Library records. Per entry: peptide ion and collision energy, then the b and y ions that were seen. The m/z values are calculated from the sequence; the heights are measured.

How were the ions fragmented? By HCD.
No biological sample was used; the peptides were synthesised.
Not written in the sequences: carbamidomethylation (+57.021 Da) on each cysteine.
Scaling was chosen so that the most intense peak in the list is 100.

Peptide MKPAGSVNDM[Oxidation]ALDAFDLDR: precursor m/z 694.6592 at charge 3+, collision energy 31
(1297.573,1) = y11
(1118.497,11) = b11
(1047.460,5) = b10
(1035.510,24) = y9
(964.473,43) = y8
(911.917,3) = y17++
(900.424,9) = b9
(851.389,100) = y7
(785.397,3) = b8
(736.362,59) = y6
(673.808,4) = b13++
(671.354,3) = b7
(665.325,42) = y5
(616.294,1) = b12++
(572.286,2) = b6
(559.752,5) = b11++
(524.234,9) = b10++
(518.257,28) = y4
(485.254,1) = b5
(450.716,12) = b9++
(403.230,33) = y3
(290.146,6) = y2
(260.143,14) = b2
(175.119,28) = y1

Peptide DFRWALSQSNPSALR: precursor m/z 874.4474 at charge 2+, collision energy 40
(1460.692,2) = b13
(1329.691,22) = y12
(1205.570,17) = b10
(1143.612,30) = y11
(1091.527,10) = b9
(1072.575,28) = y10
(1004.495,5) = b8
(959.490,37) = y9
(876.436,8) = b7
(872.458,14) = y8
(816.934,72) = y14++
(789.404,13) = b6
(744.400,21) = y7
(743.400,6) = y13++
(676.320,10) = b5
(657.368,10) = y6
(605.283,3) = b4
(546.267,3) = b9++
(543.325,30) = y5
(446.272,4) = y4
(438.722,3) = b7++
(419.204,30) = b3
(359.240,9) = y3
(288.203,24) = y2
(263.103,25) = b2
(175.119,100) = y1

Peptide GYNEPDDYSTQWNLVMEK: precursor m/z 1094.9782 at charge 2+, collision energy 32
(1854.821,4) = y15
(1725.779,91) = y14
(1683.692,2) = b14
(1628.726,16) = y13
(1513.699,20) = y12
(1398.672,34) = y11
(1270.486,2) = b11
(1235.609,78) = y10
(1148.577,46) = y9
(1047.529,27) = y8
(954.348,9) = b8
(919.471,65) = y7
(863.393,37) = y14++
(791.284,4) = b7
(733.391,57) = y6
(619.348,30) = y5
(561.230,3) = b5
(506.264,59) = y4
(464.178,28) = b4
(407.196,100) = y3
(335.135,62) = b3
(276.155,33) = y2
(221.092,50) = b2
(147.113,24) = y1

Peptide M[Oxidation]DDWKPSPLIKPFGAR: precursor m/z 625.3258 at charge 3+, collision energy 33
(1199.577,4) = b10
(1182.699,8) = y11
(1086.492,6) = b9
(998.615,4) = y9
(901.562,2) = y8
(876.356,2) = b7
(863.967,2) = y15++
(806.454,3) = y14++
(788.478,15) = y7
(748.940,3) = y13++
(692.271,1) = b5
(675.394,25) = y6
(655.901,10) = y12++
(591.853,26) = y11++
(564.176,5) = b4
(547.299,100) = y5
(543.750,2) = b9++
(543.327,5) = y10++
(499.811,21) = y9++
(487.208,5) = b8++
(450.246,6) = y4
(395.165,1) = b6++
(378.097,14) = b3
(338.200,9) = y6++
(303.178,3) = y3
(274.153,9) = y5++
(263.070,8) = b2
(175.119,8) = y1